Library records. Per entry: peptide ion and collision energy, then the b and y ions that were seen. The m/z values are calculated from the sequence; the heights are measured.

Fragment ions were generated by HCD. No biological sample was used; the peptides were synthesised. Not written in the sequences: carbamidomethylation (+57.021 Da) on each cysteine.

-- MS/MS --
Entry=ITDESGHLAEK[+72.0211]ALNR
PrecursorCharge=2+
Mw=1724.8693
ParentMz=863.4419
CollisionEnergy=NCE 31
175.119 36 <y1+>,
215.139 13 <b2+>,
289.162 21 <y2+>,
330.166 8 <b3+>,
402.246 19 <y3+>,
459.209 6 <b4+>,
473.283 27 <y4+>,
493.785 1 <y8++>,
546.241 2 <b5+>,
562.315 29 <y9++>,
590.825 11 <y10++>,
627.304 1 <b11++>,
634.341 21 <y11++>,
662.823 2 <b12++>,
673.399 33 <y5+>,
698.863 20 <y12++>,
719.365 1 <b13++>,
740.321 44 <b7+>,
756.376 36 <y13++>,
802.442 35 <y6+>,
806.900 41 <y14++>,
853.405 22 <b8+>,
873.479 100 <y7+>,
924.442 8 <b9+>,
986.563 63 <y8+>,
1053.485 7 <b10+>,
1123.622 27 <y9+>,
1180.643 20 <y10+>,
1253.601 5 <b11+>,
1267.675 23 <y11+>,
1324.638 4 <b12+>,
1396.718 4 <y12+>,
1437.722 1 <b13+>,
1511.745 10 <y13+>,
1551.765 2 <b14+>,
1612.792 1 <y14+>

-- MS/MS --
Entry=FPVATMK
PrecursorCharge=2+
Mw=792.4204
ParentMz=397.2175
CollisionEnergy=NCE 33
147.113 73 <y1+>,
245.128 17 <b2+>,
278.153 57 <y2+>,
323.683 73 <y6++>,
379.201 47 <y3+>,
450.238 93 <y4+>,
549.307 100 <y5+>,
646.359 44 <y6+>

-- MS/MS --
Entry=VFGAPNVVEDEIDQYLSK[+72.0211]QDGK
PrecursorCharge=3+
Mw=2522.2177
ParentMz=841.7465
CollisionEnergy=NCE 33
147.113 12 <y1+>,
204.134 17 <y2+>,
247.144 12 <b2+>,
304.166 37 <b3+>,
319.161 24 <y3+>,
375.203 14 <b4+>,
447.220 24 <y4+>,
586.298 12 <b6+>,
647.336 34 <y5+>,
685.367 33 <b7+>,
734.368 100 <y6+>,
784.435 14 <b8+>,
847.452 70 <y7+>,
913.478 7 <b9+>,
1010.515 50 <y8+>,
1028.505 9 <b10+>,
1138.574 14 <y9+>,
1157.547 22 <b11+>,
1253.601 24 <y10+>,
1270.631 7 <b12+>,
1366.685 6 <y11+>,
1385.658 5 <b13+>,
1513.717 4 <b14+>,
1739.797 4 <y14+>

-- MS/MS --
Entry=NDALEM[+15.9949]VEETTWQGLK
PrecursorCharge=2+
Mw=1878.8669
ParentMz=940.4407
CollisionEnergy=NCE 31
147.113 44 <y1+>,
230.077 76 <b2+>,
260.197 6 <y2+>,
301.114 100 <b3+>,
317.218 21 <y3+>,
414.198 14 <b4+>,
445.277 16 <y4+>,
543.241 8 <b5+>,
631.356 30 <y5+>,
690.276 7 <b6+>,
732.404 10 <y6+>,
733.845 3 <y12++>,
790.387 8 <y13++>,
833.452 25 <y7+>,
962.494 11 <y8+>,
1091.537 34 <y9+>,
1148.478 1 <b10+>,
1190.605 32 <y10+>,
1337.641 18 <y11+>,
1435.605 2 <b12+>,
1466.683 7 <y12+>

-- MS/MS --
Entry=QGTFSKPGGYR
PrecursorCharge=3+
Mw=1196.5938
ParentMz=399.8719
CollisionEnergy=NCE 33
175.119 13 <y1+>,
186.087 1 <b2+>,
275.143 26 <y5++>,
287.135 1 <b3+>,
338.182 2 <y2+>,
339.190 4 <y6++>,
382.706 3 <y7++>,
395.204 5 <y3+>,
452.225 33 <y4+>,
456.240 3 <y8++>,
549.278 100 <y5+>,
677.373 3 <y6+>,
764.405 8 <y7+>,
911.473 1 <y8+>

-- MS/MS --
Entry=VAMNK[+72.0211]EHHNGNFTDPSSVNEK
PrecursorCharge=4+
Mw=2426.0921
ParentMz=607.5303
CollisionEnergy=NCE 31
147.113 12 <y1+>,
171.113 43 <b2+>,
276.155 7 <y2+>,
288.653 1 <y5++>,
380.695 100 <y7++>,
390.198 25 <y3+>,
397.517 1 <b10+++>,
435.532 6 <b11+++>,
438.209 6 <y8++>,
484.554 1 <b12+++>,
488.733 1 <y9++>,
489.267 10 <y4+>,
518.237 1 <b13+++>,
567.261 6 <b9++>,
576.299 42 <y5+>,
595.772 10 <b10++>,
652.794 61 <b11++>,
663.331 49 <y6+>,
704.821 3 <y13++>,
726.328 24 <b12++>,
745.355 2 <b6+>,
760.384 80 <y7+>,
773.350 1 <y14++>,
834.365 54 <b14++>,
875.411 18 <y8+>,
882.414 3 <b7+>,
882.892 1 <b15++>,
926.408 1 <b16++>,
976.458 1 <y9+>,
1006.459 1 <y17++>,
1019.458 3 <b18++>,
1019.473 3 <b8+>,
1076.479 1 <b19++>,
1133.516 2 <b9+>,
1190.537 3 <b10+>,
1304.580 1 <b11+>

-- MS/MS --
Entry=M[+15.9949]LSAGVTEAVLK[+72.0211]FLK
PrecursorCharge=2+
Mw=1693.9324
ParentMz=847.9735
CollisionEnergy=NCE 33
147.113 24 <y1+>,
260.197 18 <y2+>,
261.127 100 <b2+>,
348.159 32 <b3+>,
407.265 32 <y3+>,
419.196 3 <b4+>,
476.217 13 <b5+>,
575.286 5 <b6+>,
607.381 42 <y4+>,
720.465 38 <y5+>,
819.534 18 <y6+>,
876.413 3 <b9+>,
890.571 32 <y7+>,
1019.614 29 <y8+>,
1088.566 3 <b11+>,
1120.661 86 <y9+>,
1219.730 18 <y10+>,
1276.751 53 <y11+>,
1347.788 30 <y12+>,
1434.820 54 <y13+>,
1547.904 4 <y14+>

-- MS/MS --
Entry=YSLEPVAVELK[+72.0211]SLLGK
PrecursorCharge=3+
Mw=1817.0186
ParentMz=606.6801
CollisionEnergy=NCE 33
147.113 36 <y1+>,
204.134 100 <y2+>,
251.103 17 <b2+>,
317.218 65 <y3+>,
359.229 5 <y6++>,
364.187 5 <b3+>,
415.771 15 <y7++>,
430.302 30 <y4+>,
493.229 35 <b4+>,
517.334 100 <y5+>,
590.282 52 <b5+>,
663.406 4 <y12++>,
689.350 32 <b6+>,
717.451 93 <y6+>,
760.388 58 <b7+>,
807.953 4 <b14++>,
830.535 79 <y7+>,
859.456 19 <b8+>,
959.577 94 <y8+>,
988.499 11 <b9+>,
1058.646 25 <y9+>,
1101.583 4 <b10+>,
1129.683 27 <y10+>,
1228.751 3 <y11+>,
1325.804 4 <y12+>

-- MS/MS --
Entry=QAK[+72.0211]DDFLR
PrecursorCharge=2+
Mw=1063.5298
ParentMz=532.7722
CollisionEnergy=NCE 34
175.119 100 <y1+>,
200.103 6 <b2+>,
288.203 21 <y2+>,
400.219 3 <b3+>,
433.224 14 <y6++>,
435.271 47 <y3+>,
550.298 37 <y4+>,
665.325 93 <y5+>,
865.441 86 <y6+>,
936.479 15 <y7+>